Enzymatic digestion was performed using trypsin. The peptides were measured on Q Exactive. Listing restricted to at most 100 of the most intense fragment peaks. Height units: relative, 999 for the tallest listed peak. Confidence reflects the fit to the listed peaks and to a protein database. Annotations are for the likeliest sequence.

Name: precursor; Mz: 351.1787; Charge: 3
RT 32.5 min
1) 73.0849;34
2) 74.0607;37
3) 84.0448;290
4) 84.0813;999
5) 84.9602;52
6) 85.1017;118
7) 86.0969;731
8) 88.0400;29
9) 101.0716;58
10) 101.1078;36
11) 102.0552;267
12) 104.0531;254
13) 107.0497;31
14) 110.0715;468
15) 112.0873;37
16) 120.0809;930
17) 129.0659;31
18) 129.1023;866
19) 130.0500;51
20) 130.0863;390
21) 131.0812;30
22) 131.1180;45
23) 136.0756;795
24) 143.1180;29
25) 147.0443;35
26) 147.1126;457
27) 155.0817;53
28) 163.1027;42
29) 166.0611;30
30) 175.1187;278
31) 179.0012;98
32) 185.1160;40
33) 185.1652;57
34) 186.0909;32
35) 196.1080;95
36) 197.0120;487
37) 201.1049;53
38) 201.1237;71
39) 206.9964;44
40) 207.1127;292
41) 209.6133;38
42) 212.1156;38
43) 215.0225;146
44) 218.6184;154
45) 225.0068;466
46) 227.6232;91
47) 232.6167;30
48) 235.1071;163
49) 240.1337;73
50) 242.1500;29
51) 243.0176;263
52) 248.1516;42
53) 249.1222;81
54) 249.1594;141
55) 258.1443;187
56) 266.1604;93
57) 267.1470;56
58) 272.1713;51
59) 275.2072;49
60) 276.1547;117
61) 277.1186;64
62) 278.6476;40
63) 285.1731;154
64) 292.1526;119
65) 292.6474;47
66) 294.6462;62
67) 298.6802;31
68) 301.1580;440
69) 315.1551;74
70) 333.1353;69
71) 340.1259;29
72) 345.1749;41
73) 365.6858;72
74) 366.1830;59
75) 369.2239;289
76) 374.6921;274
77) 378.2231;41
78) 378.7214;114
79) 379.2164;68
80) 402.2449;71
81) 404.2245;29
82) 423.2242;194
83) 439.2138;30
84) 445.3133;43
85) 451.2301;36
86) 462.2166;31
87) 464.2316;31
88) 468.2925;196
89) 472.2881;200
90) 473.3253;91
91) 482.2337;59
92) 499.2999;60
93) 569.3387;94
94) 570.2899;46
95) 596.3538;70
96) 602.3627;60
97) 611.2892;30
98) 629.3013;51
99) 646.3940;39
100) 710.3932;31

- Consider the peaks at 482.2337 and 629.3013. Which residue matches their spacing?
  Gap of 147.0676 observed, consistent with residue mass 147.0684 for phenylalanine (F).

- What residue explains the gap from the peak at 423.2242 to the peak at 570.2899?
  Taking the difference yields 147.0657, in agreement with phenylalanine (F), residue mass 147.0684.

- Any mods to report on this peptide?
  None.

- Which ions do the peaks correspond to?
  147.11 y1 +K | 74.06 y1++ | 276.15 y2 +E | 423.22 y3 +F | 212.12 y3++ | 570.29 y4 +F | 266.16 b2 +HK | 482.23 b4 +SE | 629.30 b5 +F | 315.16 b5++ | 129.10 y1-H2O | 130.09 y1-NH3 | 258.14 y2-H2O | 248.15 b2-H2O | 232.62 b4-H2O++ | 611.29 b5-H2O | 345.17 p-H2O+++ | 84.04 immonium E-H2O | 84.08 immonium K-NH3 | 101.11 immonium K | 102.06 immonium E | 110.07 immonium H | 120.08 immonium F

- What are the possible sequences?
  HKSEFFEK
Posterior probability: 0.99
Lower-ranked matches: none close

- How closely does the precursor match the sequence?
  Error +0.8 ppm vs. calculated m/z 351.1784.